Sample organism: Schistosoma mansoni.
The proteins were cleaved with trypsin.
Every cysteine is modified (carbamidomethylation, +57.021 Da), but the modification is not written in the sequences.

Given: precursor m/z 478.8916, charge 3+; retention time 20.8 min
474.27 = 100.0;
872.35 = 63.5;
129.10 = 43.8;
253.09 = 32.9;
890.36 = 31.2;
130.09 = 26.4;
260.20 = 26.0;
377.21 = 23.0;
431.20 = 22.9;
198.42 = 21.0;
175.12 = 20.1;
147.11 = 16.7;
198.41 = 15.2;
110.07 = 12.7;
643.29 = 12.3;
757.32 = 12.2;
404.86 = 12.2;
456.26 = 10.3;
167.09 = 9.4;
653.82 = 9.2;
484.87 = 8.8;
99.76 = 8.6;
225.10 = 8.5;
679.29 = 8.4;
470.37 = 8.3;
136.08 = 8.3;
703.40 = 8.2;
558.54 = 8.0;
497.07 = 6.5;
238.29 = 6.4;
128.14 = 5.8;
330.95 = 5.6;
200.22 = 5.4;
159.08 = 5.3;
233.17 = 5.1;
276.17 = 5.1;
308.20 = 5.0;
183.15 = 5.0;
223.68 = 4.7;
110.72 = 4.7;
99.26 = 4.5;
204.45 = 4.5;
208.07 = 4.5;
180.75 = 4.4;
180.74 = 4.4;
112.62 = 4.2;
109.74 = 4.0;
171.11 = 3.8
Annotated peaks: y1 +R (175.12); y2 +T (276.17); y3 +T (377.21); y4 +P (474.27); b7 (890.36); y4-H2O (456.26); b3-H2O (431.20); b5-H2O (643.29); b6-H2O (757.32); b7-H2O (872.35); immonium Y (136.08)
Rank 1: EYRPDNDAPTTR
Estimated confidence: probable
Next best: nothing close
Modified residues: none; Chemical formula: C59H91N19O23; Mass error: -0.4 ppm; Explained intensity: 45%; Bonds covered: 5 of 11; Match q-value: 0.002; Protein's organism: Schistosoma mansoni; Measured neutral mass: 1433.653 Da; Order taken from the database: E1-D7